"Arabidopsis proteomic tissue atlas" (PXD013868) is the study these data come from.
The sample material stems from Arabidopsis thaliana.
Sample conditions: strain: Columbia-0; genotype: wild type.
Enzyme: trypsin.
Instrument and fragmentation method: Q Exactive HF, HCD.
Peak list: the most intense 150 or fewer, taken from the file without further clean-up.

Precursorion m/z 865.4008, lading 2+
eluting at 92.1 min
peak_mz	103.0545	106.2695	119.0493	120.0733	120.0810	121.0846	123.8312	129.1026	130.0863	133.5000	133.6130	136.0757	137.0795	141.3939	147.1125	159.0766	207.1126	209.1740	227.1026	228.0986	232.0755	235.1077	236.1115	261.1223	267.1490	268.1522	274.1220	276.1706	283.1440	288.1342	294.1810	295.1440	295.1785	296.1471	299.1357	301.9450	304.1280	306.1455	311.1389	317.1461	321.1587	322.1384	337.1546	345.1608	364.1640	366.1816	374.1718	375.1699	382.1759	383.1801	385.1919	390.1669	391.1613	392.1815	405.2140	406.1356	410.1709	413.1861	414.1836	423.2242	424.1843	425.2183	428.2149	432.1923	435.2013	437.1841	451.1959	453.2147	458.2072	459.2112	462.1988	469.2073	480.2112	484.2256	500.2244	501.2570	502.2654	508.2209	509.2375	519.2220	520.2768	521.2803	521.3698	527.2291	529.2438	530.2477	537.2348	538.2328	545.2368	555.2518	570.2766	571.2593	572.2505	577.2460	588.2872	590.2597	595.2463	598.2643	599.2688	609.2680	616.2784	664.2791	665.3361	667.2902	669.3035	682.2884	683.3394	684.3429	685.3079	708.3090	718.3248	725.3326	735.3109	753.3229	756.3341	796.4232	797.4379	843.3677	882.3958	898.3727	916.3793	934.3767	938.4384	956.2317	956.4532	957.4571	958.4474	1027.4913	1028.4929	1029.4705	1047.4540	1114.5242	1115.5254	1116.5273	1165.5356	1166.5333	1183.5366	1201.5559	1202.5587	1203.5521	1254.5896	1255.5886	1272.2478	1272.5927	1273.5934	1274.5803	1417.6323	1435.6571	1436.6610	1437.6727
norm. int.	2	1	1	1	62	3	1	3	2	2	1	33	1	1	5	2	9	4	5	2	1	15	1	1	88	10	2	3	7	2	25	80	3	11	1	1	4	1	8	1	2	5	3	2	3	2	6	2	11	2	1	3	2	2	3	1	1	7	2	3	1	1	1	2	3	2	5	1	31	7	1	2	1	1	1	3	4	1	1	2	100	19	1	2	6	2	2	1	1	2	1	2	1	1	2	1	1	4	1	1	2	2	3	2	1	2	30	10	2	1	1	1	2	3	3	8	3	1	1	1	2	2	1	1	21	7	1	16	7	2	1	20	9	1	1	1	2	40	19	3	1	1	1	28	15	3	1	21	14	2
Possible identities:
  FFYASSAC(cam)IYPEFK (firm)
Modified residues: carbamidomethylation on C8
Formula: C84H112N16O22S
Mass error: +0.7 ppm
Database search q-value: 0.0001
From protein: GDP-mannose 3,5-epimerase (At5g28840, Q93VR3)
Location: 138-151
Neutral mass: 1728.787 Da
Stretches of unproven order: none
Fragment matches: 120.0810: imm F; 121.0846: imm F 13C; 129.1026: y1-H2O; 130.0863: y1-NH3; 136.0757: imm Y; 137.0795: imm Y 13C; 147.1125: y1; 159.0766: internal AS; 207.1126: internal YA-CO; 227.1026: internal PE; 232.0755: internal AC(cam); 235.1077: internal YA; 236.1115: internal YA 13C; 261.1223: internal YP; 267.1490: a2; 268.1522: a2 13C; 274.1220: internal C(cam)I; 276.1706: y2-H2O; 283.1440: internal FY-CO; 294.1810: y2; 295.1440: b2; 296.1471: b2 13C; 304.1280: internal YAS-H2O; 311.1389: internal FY; 317.1461: internal ASSA; 322.1384: internal YAS; 345.1608: internal AC(cam)I; 374.1718: internal PEF; 382.1759: internal FYA; 383.1801: internal FYA 13C; 390.1669: internal YPE; 405.2140: y3-H2O; 406.1356: internal SSAC(cam); 423.2242: y3; 432.1923: internal SAC(cam)I; 437.1841: internal C(cam)IY; 458.2072: b3; 459.2112: b3 13C; 469.2073: internal FYAS; 502.2654: y4-H2O; 508.2209: internal AC(cam)IY; 520.2768: y4; 521.2803: y4 13C; 529.2438: b4; 530.2477: b4 13C; 537.2348: internal YPEF; 598.2643: b5-H2O; 599.2688: b5-H2O 13C; 616.2784: b5; 683.3394: y5; 684.3429: y5 13C; 718.3248: y12^2+; 756.3341: b7-H2O; 796.4232: y6; 934.3767: b8; 938.4384: y7-H2O; 956.4532: y7; 957.4571: y7 13C; 1027.4913: y8; 1028.4929: y8 13C; 1047.4540: b9; 1114.5242: y9; 1115.5254: y9 13C; 1116.5273: y9 13C2; 1183.5366: y10-H2O; 1201.5559: y10; 1202.5587: y10 13C; 1203.5521: y10 13C2; 1254.5896: y11-H2O; 1255.5886: y11-H2O 13C; 1272.5927: y11; 1273.5934: y11 13C; 1417.6323: y12-H2O; 1435.6571: y12; 1436.6610: y12 13C; 1437.6727: y12 13C2